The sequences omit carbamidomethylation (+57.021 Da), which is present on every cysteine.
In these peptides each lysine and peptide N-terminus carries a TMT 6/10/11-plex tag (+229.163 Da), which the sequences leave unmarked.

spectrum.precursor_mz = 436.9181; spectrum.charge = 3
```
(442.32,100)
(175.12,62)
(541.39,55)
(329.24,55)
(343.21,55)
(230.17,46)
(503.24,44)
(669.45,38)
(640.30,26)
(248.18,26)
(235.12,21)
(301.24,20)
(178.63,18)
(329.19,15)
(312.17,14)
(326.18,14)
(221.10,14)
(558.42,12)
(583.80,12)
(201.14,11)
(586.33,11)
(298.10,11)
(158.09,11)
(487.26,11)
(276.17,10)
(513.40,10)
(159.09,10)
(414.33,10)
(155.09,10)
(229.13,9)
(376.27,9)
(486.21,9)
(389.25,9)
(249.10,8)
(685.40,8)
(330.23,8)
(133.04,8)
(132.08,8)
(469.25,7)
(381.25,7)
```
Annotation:
* 133.04 = immonium C(cam)
* 158.09 = y1-17
* 175.12 = y1
* 229.13 = y2-17
* 230.17 = intact tag
* 298.10 = internal-HC
* 301.24 = a1
* 326.18 = y3-17
* 329.24 = b1
* 343.21 = y3
* 414.33 = a2
* 442.32 = b2
* 486.21 = y4-17
* 503.24 = y4
* 513.40 = a3
* 541.39 = b3
* 640.30 = y5
* 669.45 = b4
Sequence: VLVQHCPAR
Assignment confidence: 0.99
Modified residues: only the fixed ones | Monoisotopic mass: 1307.7335 Da | Precursor mass error: -0.8 ppm | Intensity explained: 69% | Bond coverage: 7 of 8 | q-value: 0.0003 | Source protein: Lysine-specific demethylase 2A (KDM2A, Q9Y2K7) | Precursor neutral mass: 1307.732 Da

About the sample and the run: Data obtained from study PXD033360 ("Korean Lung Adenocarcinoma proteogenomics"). This sample is of Homo sapiens origin. The sample: material: lung tissue; clinical group: never-smoker lung adenocarcinoma without EGFR or ALK alteration; extract: tryptic peptides, high-pH reversed-phase fraction, global proteome; fraction: 11. Protein cleavage by trypsin. Data were collected with HCD fragmentation on Q Exactive.